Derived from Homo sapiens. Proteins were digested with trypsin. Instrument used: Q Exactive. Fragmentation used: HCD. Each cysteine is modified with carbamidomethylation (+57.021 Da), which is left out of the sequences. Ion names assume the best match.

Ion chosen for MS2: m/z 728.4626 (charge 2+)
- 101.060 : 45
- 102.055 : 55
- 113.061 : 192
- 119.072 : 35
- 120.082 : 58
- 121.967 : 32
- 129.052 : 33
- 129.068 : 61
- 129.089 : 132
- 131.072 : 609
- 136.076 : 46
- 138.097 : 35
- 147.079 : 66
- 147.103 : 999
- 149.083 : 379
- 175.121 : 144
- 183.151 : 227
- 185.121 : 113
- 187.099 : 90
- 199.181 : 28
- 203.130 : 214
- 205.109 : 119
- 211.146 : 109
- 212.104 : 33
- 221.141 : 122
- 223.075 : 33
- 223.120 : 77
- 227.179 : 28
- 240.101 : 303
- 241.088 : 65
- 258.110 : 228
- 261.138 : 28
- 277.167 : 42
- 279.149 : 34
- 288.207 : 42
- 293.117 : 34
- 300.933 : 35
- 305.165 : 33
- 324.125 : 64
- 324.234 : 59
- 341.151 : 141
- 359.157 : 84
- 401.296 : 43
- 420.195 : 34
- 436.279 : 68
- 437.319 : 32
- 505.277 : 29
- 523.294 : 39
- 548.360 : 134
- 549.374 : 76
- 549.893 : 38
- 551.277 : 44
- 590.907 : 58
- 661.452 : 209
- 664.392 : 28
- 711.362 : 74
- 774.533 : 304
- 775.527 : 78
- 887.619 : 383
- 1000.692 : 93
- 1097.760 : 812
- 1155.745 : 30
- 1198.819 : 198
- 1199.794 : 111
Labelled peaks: 1097.760 -> y_9, 887.619 -> y_7, 774.533 -> y_6, 240.101 -> b_2-18, 258.110 -> b_2, 661.452 -> y_5, 1198.819 -> y_10, 175.121 -> y_1, 341.151 -> b_3-18, 548.360 -> y_4, 1000.692 -> y_8, 359.157 -> b_3, 549.374 -> y_9^2, 241.088 -> b_2-17, 324.234 -> int(PIL), 120.082 -> immonium F, 590.907 -> y_10-18^2, 102.055 -> a_1, 551.277 -> b_5-18, 401.296 -> y_3, 288.207 -> y_2, 437.319 -> int(PILL)
Best candidate: EQTPILLLFLLR 99%
Modifications: none
Monoisotopic mass: 1454.8861 Da
Share of listed intensity explained: 43%
Observed mass: 1454.911 Da
Peptide ends: one end was not made by the enzyme
Order not fixed by the main ion series: E1-Q2